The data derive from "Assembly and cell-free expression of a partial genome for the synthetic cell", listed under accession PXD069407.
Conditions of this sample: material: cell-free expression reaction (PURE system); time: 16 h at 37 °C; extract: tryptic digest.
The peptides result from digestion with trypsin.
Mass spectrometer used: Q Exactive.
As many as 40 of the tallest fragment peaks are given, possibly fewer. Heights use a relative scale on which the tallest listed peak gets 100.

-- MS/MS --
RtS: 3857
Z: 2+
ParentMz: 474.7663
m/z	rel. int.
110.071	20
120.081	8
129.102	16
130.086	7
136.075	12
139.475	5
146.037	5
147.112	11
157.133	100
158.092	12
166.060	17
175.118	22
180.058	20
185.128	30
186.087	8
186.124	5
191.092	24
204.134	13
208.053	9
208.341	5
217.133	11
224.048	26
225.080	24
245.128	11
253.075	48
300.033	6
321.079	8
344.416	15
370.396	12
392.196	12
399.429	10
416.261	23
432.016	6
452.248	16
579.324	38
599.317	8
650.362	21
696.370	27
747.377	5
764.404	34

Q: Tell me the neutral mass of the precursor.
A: Taking the proton mass 1.00728 off the m/z and then multiplying by 2 gives 947.518 Da.

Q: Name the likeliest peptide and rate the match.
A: ALNAYLQR
Confidence: 99%

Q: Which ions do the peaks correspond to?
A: y1 = 175.118 | y3 = 416.261 | y4 = 579.324 | y5 = 650.362 | y6 = 764.404 | b2 = 185.128 | y1-NH3 = 158.092 | y6-NH3 = 747.377 | a2 = 157.133 | int(NA) = 186.087 | immonium Y = 136.075

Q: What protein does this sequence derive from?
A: Threonine--tRNA ligase (thrS, Q8XE27, Escherichia coli), residues 228 to 235.